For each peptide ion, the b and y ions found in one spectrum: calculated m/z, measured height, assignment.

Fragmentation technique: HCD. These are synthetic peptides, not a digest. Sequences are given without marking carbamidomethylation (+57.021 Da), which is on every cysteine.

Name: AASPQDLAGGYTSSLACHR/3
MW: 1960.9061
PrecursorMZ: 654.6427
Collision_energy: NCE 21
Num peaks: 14
143.08 23 b(2)+
175.12 14 y(1)+
230.11 35 b(3)+
543.25 12 y(4)+
604.78 35 y(11)++
640.30 44 y(12)++
683.34 11 b(7)+
696.84 25 y(13)++
743.36 9 y(6)+
754.37 30 b(8)+
818.38 21 y(15)++
866.91 100 y(16)++
910.42 38 y(17)++
945.94 7 y(18)++

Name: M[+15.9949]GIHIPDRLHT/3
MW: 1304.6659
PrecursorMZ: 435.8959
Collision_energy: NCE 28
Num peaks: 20
120.07 17 y(1)+
205.06 8 b(2)+
228.11 2 b(4)++
257.12 3 y(2)+
263.66 4 y(4)++
318.15 15 b(3)+
369.70 32 y(6)++
426.24 9 y(7)++
455.21 22 b(4)+
468.74 5 b(8)++
494.77 19 y(8)++
525.28 4 b(9)++
526.31 5 y(4)+
551.31 2 y(9)++
568.29 4 b(5)+
579.82 15 y(10)++
593.81 5 b(10)++
641.34 4 y(5)+
738.39 100 y(6)+
851.47 8 y(7)+

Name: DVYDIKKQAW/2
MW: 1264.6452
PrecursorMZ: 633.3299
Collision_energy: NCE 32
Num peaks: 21
205.10 33 y(1)+
215.10 58 b(2)+
276.13 20 y(2)+
378.17 10 b(3)+
387.24 15 y(6)++
404.19 5 y(3)+
444.75 14 y(7)++
493.19 32 b(4)+
495.77 3 b(8)++
526.28 100 y(8)++
531.28 9 b(9)++
532.29 32 y(4)+
575.82 16 y(9)++
606.28 5 b(5)+
660.38 42 y(5)+
773.47 32 y(6)+
862.47 9 b(7)+
888.49 40 y(7)+
990.53 12 b(8)+
1051.56 42 y(8)+
1061.56 10 b(9)+

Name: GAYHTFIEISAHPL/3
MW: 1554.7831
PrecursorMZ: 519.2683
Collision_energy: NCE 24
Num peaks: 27
129.07 4 b(2)+
132.10 4 y(1)+
229.15 14 y(2)+
262.64 8 y(5)++
319.19 18 y(6)++
339.16 5 b(6)++
366.21 7 y(3)+
383.71 3 y(7)++
395.70 10 b(7)++
429.19 3 b(4)+
437.25 15 y(4)+
440.25 3 y(8)++
460.22 19 b(8)++
516.76 5 b(9)++
524.28 100 y(5)+
530.24 5 b(5)+
560.28 3 b(10)++
637.37 63 y(6)+
664.33 1 b(12)++
677.30 37 b(6)+
712.85 1 b(13)++
714.37 4 y(12)++
766.41 35 y(7)+
790.39 31 b(7)+
879.49 2 y(8)+
919.43 55 b(8)+
1032.51 2 b(9)+

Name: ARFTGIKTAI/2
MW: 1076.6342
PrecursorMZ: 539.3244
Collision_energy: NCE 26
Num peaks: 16
132.10 5 y(1)+
203.14 16 y(2)+
228.15 4 b(2)+
304.19 19 y(3)+
375.21 2 b(3)+
387.73 3 b(7)++
432.28 17 y(4)+
438.26 75 b(8)++
473.78 98 b(9)++
476.26 6 b(4)+
533.28 5 b(5)+
646.37 77 b(6)+
703.43 2 y(7)+
774.46 100 b(7)+
850.50 5 y(8)+
875.51 12 b(8)+

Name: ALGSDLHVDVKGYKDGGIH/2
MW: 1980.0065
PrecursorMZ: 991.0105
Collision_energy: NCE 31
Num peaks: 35
156.08 100 y(1)+
185.13 7 b(2)+
269.16 9 y(2)+
326.18 8 y(3)+
383.20 48 y(4)+
444.21 14 b(5)+
498.23 22 y(5)+
557.29 10 b(6)+
626.33 13 y(6)+
644.34 5 y(12)++
694.35 57 b(7)+
712.87 32 y(13)++
769.41 28 y(14)++
789.39 8 y(7)+
793.42 38 b(8)+
826.92 4 y(15)++
828.42 4 b(16)++
846.41 37 y(8)+
856.93 10 b(17)++
870.44 6 y(16)++
898.95 21 y(17)++
908.45 43 b(9)+
913.48 54 b(18)++
955.49 7 y(18)++
974.51 23 y(9)+
1007.52 27 b(10)+
1073.57 25 y(10)+
1135.61 13 b(11)+
1188.60 40 y(11)+
1287.67 28 y(12)+
1355.70 8 b(13)+
1424.73 19 y(13)+
1483.79 5 b(14)+
1598.82 8 b(15)+
1825.94 6 b(18)+

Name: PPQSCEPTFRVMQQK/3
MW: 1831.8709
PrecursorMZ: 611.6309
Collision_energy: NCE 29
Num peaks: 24
147.11 34 y(1)+
195.11 10 b(2)+
275.17 10 y(2)+
323.17 10 b(3)+
403.23 5 y(3)+
410.20 6 b(4)+
534.27 7 y(4)+
567.81 76 y(9)++
570.23 8 b(5)+
600.78 17 b(10)++
632.33 7 y(10)++
633.34 7 y(5)+
650.31 12 b(11)++
699.28 42 b(6)+
712.34 12 y(11)++
715.83 47 b(12)++
755.86 80 y(12)++
779.86 77 b(13)++
819.89 35 y(13)++
843.89 50 b(14)++
868.42 100 y(14)++
897.38 6 b(8)+
1134.61 11 y(9)+
1510.71 4 y(12)+

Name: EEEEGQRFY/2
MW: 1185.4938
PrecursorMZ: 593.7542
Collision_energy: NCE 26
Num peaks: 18
182.08 23 y(1)+
259.09 39 b(2)+
329.15 17 y(2)+
335.67 3 y(5)++
388.14 6 b(3)+
400.19 2 y(6)++
429.68 2 b(7)++
464.71 3 y(7)++
485.25 36 y(3)+
517.18 2 b(4)+
529.23 1 y(8)++
613.31 17 y(4)+
670.33 100 y(5)+
799.37 53 y(6)+
858.36 8 b(7)+
928.42 59 y(7)+
1005.43 4 b(8)+
1057.46 3 y(8)+

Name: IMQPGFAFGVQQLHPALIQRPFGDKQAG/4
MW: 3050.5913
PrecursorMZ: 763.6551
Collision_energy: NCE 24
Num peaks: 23
147.08 1 y(2)+
245.13 11 b(2)+
373.19 24 b(3)+
668.70 2 y(18)+++
674.33 3 b(6)+
701.72 1 y(19)+++
720.73 8 y(20)+++
749.41 8 y(14)++
769.75 14 y(21)+++
793.43 14 y(22)+++
817.94 4 y(15)++
842.45 3 y(23)+++
845.45 4 b(23)+++
861.46 3 y(24)+++
893.81 100 y(25)+++
926.50 2 b(25)+++
936.50 3 y(26)+++
938.51 2 y(17)++
975.03 2 b(18)++
1002.54 7 y(18)++
1080.59 8 y(20)++
1154.12 3 y(21)++
1189.64 2 y(22)++

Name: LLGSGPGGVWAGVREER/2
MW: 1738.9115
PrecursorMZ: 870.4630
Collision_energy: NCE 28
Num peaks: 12
175.12 92 y(1)+
304.16 83 y(2)+
433.20 28 y(3)+
656.84 30 y(12)++
685.35 52 y(13)++
728.87 21 y(14)++
757.38 100 y(15)++
813.92 28 y(16)++
816.43 31 y(7)+
1002.51 25 y(8)+
1436.76 87 b(15)+
1565.81 35 b(16)+

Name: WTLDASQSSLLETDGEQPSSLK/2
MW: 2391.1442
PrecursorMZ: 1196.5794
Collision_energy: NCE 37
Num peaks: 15
147.11 7 y(1)+
260.20 7 y(2)+
288.13 20 b(2)+
347.23 11 y(3)+
434.26 6 y(4)+
516.25 9 b(4)+
531.31 100 y(5)+
659.37 9 y(6)+
845.44 32 y(8)+
960.46 10 y(9)+
1061.51 16 y(10)+
1190.55 13 y(11)+
1303.64 11 y(12)+
1503.75 4 y(14)+
1590.79 5 y(15)+

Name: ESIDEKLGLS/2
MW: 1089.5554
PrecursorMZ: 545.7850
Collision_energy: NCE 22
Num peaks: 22
106.05 29 y(1)+
217.08 19 b(2)+
219.13 12 y(2)+
276.16 6 y(3)+
330.17 5 b(3)+
381.21 2 y(7)++
389.24 8 y(4)+
436.72 1 b(8)++
437.75 30 y(8)++
445.19 5 b(4)+
481.26 6 y(9)++
493.26 6 b(9)++
517.33 46 y(5)+
574.24 4 b(5)+
646.38 37 y(6)+
702.33 1 b(6)+
761.40 100 y(7)+
815.41 4 b(7)+
872.44 5 b(8)+
874.49 28 y(8)+
961.52 4 y(9)+
985.52 6 b(9)+